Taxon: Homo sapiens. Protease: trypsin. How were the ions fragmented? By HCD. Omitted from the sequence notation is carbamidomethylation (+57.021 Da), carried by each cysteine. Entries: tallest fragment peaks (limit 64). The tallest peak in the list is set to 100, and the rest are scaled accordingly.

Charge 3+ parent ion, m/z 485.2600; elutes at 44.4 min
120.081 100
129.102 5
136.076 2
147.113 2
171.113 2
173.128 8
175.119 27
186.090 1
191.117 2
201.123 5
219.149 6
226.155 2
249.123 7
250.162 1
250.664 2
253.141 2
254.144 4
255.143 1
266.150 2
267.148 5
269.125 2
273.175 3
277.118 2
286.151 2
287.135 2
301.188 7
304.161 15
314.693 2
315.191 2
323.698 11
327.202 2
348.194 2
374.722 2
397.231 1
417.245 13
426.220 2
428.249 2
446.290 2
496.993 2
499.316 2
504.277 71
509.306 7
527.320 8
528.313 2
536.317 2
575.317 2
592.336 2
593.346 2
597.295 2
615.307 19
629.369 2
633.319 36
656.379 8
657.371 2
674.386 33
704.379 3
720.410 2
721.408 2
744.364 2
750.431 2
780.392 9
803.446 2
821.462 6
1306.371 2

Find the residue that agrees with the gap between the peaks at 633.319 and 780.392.
Subtraction gives 147.073, which matches the residue mass of phenylalanine (F) (147.068).

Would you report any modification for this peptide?
None to report.

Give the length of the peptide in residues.
12 residues.

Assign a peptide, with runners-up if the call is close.
TPKTVFFESLER
Certainty: very high

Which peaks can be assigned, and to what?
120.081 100 immonium F
129.102 5 ?
136.076 2 ?
147.113 2 ?
171.113 2 a2
173.128 8 int TV-CO
175.119 27 y1
186.090 1 ?
191.117 2 ?
201.123 5 int TV
219.149 6 ?
226.155 2 int PK
249.123 7 int FE-CO
250.162 1 ?
250.664 2 ?
253.141 2 ?
254.144 4 ?
255.143 1 ?
266.150 2 ?
267.148 5 ?
269.125 2 ?
273.175 3 ?
277.118 2 int FE
286.151 2 y2-H2O
287.135 2 y2-NH3
301.188 7 ?
304.161 15 y2
314.693 2 ?
315.191 2 ?
323.698 11 ?
327.202 2 b3
348.194 2 int TVF
374.722 2 ?
397.231 1 ?
417.245 13 y3
426.220 2 ?
428.249 2 b4
446.290 2 ?
496.993 2 ?
499.316 2 ?
504.277 71 y4
509.306 7 b5-H2O
527.320 8 b5
528.313 2 ?
536.317 2 ?
575.317 2 ?
592.336 2 ?
593.346 2 ?
597.295 2 ?
615.307 19 y5-H2O
629.369 2 ?
633.319 36 y5
656.379 8 b6-H2O
657.371 2 ?
674.386 33 b6
704.379 3 ?
720.410 2 int PKTVFF
721.408 2 ?
744.364 2 ?
750.431 2 ?
780.392 9 y6
803.446 2 b7-H2O
821.462 6 b7
1306.371 2 ?

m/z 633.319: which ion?
The peak at m/z 633.319 is assigned to y5, which represents the last 5 residues (ESLER), charge 1+.